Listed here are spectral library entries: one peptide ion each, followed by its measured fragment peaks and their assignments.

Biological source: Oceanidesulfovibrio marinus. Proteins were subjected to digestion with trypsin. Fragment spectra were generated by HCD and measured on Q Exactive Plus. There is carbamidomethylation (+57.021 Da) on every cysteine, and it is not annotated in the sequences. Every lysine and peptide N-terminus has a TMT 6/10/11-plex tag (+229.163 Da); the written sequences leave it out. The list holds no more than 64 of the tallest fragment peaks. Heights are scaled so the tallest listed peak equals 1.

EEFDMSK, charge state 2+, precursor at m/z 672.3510
110.071/0.03,120.081/0.06 [Imm-F],131.726/0.03,
155.126/0.04,156.123/0.04,159.132/0.04,
168.082/0.11,168.091/0.09,168.207/0.05,
168.216/0.06,173.149/0.09,175.118/0.05,
175.156/0.03,176.037/0.03,176.159/0.09,
188.159/0.03,220.731/0.03,229.166/0.04,
230.157/0.03,230.170/1.00 [intact tag],248.180/0.07,
291.064/0.06,301.662/0.05,331.217/0.22 [a1],
357.223/0.03,359.212/0.44 [b1],376.275/0.30 [y1],
414.245/0.04,458.270/0.03,460.260/0.14 [a2],
463.307/0.22 [y2],488.254/0.40 [b2],571.359/0.07,
573.343/0.15,593.346/0.04,594.347/0.89 [y3],
607.323/0.04 [a3],635.323/0.19 [b3],644.418/0.03,
650.380/0.05,650.717/0.04,653.332/0.04,
662.843/0.04,663.344/0.17 [precursor-H2O^2+],709.375/0.21 [y4],
749.348/0.05,750.274/0.03,750.350/0.76 [b4],
801.407/0.05,856.443/0.25 [y5],881.388/0.12 [b5],
967.465/0.04,968.423/0.08 [b6],985.488/0.23 [y6],
986.430/0.08,986.505/0.04,1114.526/0.20,
1168.536/0.03,1169.534/0.03,1171.547/0.07,
1185.565/0.56,1188.572/0.61,1189.573/0.66,
1197.552/0.03
Probability correct: 0.99

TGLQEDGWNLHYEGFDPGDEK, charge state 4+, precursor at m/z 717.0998
110.071/0.22 [Imm-H],120.081/0.13 [Imm-F],136.076/0.05 [Imm-Y],
155.081/0.11 [internal PG],159.091/0.14 [Imm-W],175.119/0.10,
185.092/0.06,220.288/0.04,230.170/0.17 [intact tag],
244.157/0.05 [y2-H2O^2+],245.077/0.04 [internal ED],248.180/0.18,
270.108/0.23 [internal DPG],301.129/0.05 [internal WN],359.212/0.07,
376.275/0.48 [y1],378.707/0.11 [y5-H2O^2+],387.212/0.05,
387.713/1.00 [y5^2+],399.150/0.16 [internal PGDE],430.249/0.05,
433.297/0.05,484.239/0.06,487.307/0.07 [y2-H2O],
490.317/0.12,501.322/0.12 [b3],505.317/0.30 [y2],
512.235/0.09,517.779/0.08,531.298/0.07,
567.313/0.10,583.271/0.10,589.385/0.05,
602.832/0.15,603.333/0.23,620.344/0.24 [y3],
629.380/0.08 [b4],659.368/0.07,659.875/0.12,
660.334/0.18 [y4-NH3],677.366/0.34 [y4],689.365/0.07,
694.889/0.05,695.395/0.11,726.873/0.05,
730.914/0.05,736.422/0.06,740.871/0.16 [b11^2+],
749.287/0.09,759.397/0.06,766.432/0.05,
774.418/0.19 [y5],822.402/0.08 [b12^2+],830.435/0.07,
873.448/0.10 [b6],886.923/0.10 [b13^2+],915.435/0.09 [b14^2+],
920.544/0.04,921.546/0.07,930.470/0.08 [b7],
974.972/0.05,1046.483/0.24 [b16^2+],1230.593/0.06 [b9],
1343.678/0.10 [b10]
Probability correct: 0.99

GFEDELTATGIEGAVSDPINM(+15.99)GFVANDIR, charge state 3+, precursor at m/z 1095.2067
143.118/0.07 [internal GI-CO],171.112/0.07 [internal GI],175.119/0.11 [y1],
183.149/0.05,198.087/0.06,230.170/0.06 [intact tag],
256.129/0.04,258.108/0.05 [internal EGA],272.172/0.12,
288.202/1.00 [y2],300.155/0.06 [internal GIE],344.212/0.09,
357.176/0.04 [internal GIEG],401.201/0.04 [internal TGIE],403.229/0.23 [y3],
460.731/0.04,488.248/0.06,502.249/0.19,
511.254/0.17,518.256/0.17,529.261/0.04,
537.768/0.22,556.291/0.07,563.301/0.04 [b3],
579.286/0.05,588.292/0.14,589.293/0.17,
597.296/0.09,616.802/0.44,625.808/0.04,
641.825/0.06,650.337/0.24 [a4],678.328/0.11 [b4],
682.350/0.10,688.361/0.18,751.366/0.04,
751.867/0.04,766.376/0.04,775.381/0.05,
807.370/0.13 [b5],892.452/0.09,920.455/0.20 [b6],
975.488/0.04,1003.491/0.05 [b7-H2O],1012.472/0.04,
1021.502/0.14 [b7],1030.023/0.04,1074.529/0.11 [b8-H2O],
1086.561/0.04,1089.529/0.07 [precursor-NH3^3+],1092.539/0.15 [b8],
1193.587/0.11 [b9],1250.608/0.16 [b10],1253.620/0.05,
1282.642/0.05,1299.666/0.25,1363.692/0.08 [b11],
1414.694/0.06,1492.734/0.06 [b12],1501.725/0.14,
1600.794/0.04,1620.796/0.04 [b14],1728.850/0.04,
1921.920/0.06 [b17]
Probability correct: 0.99

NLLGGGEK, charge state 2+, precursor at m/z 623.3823
110.072/0.12,136.076/0.03,155.967/0.02,
156.087/0.03,167.093/0.03,169.097/0.06,
175.119/0.10,175.156/0.03,176.160/0.05,
188.160/0.02,220.239/0.09,220.255/0.02,
230.170/0.41 [intact tag],240.134/0.05,248.181/0.05,
273.212/0.04,299.124/0.03,301.665/0.02,
309.155/0.15,313.208/0.03,344.213/0.15 [b1],
345.196/0.43,372.281/0.03,376.275/0.16 [y1],
377.205/0.05,426.292/0.03,429.304/0.06 [a2],
430.284/0.10,457.298/0.14 [b2],458.280/0.29,
490.289/0.02,514.299/0.04,515.302/0.51,
539.378/0.04,546.382/0.04,560.360/0.19,
563.851/0.02,570.380/0.10 [b3],581.664/0.03,
587.372/0.05,591.385/0.09,591.884/1.00,
603.374/0.02,606.356/0.04,614.872/0.09 [precursor-NH3^2+],
619.362/0.04 [y4],644.391/0.12,676.383/0.16 [y5],
732.464/0.03,757.476/0.04,789.464/0.09 [y6],
820.467/0.02,870.484/0.02 [b7],870.567/0.02,
900.469/0.02,901.471/0.06,902.555/0.04 [y7],
1016.598/0.03,1024.637/0.02,1025.637/0.03,
1027.648/0.03,1087.644/0.09,1088.639/0.19,
1091.646/0.04
Probability correct: 0.99